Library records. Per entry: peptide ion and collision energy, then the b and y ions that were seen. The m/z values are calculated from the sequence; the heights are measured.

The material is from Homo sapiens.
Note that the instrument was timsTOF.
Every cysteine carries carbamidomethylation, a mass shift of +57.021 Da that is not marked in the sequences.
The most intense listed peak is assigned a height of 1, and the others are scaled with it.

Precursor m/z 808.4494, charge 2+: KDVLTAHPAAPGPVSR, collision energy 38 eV
244.129; 0.465 [b2+] / 456.282; 0.481 [b4+] / 557.329; 0.713 [b5+] / 612.346; 1.000 [y6+] / 628.366; 0.457 [b6+] / 683.383; 0.535 [y7+] /
765.425; 0.690 [b7+] / 851.473; 0.775 [y9+] / 933.515; 0.434 [b9+] / 988.532; 0.922 [y10+] / 1004.552; 0.504 [b10+] / 1059.569; 0.667 [y11+] /
1160.617; 0.357 [y12+] / 1273.701; 0.349 [y13+]

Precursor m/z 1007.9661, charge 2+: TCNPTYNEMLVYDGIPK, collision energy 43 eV
244.166; 0.717 [y2+] / 376.129; 0.620 [b3+] / 529.298; 0.837 [y5+] / 692.361; 0.793 [y6+] / 737.292; 0.522 [b6+] / 791.430; 1.000 [y7+] /
1035.554; 0.609 [y9+] / 1224.502; 0.598 [b10+] / 1278.640; 0.250 [y11+]

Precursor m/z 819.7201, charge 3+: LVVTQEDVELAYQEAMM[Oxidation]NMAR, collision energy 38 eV
312.228; 0.574 [b3+] / 319.641; 0.812 [y5++] / 491.239; 0.418 [y4+] / 630.762; 1.000 [y10++] / 638.275; 0.812 [y5+] / 785.404; 0.418 [b7+] /
840.352; 0.631 [y7+] / 884.472; 0.508 [b8+] / 969.395; 0.664 [y8+] / 1013.515; 0.533 [b9+] / 1097.454; 0.361 [y9+] / 1126.599; 0.361 [b10+]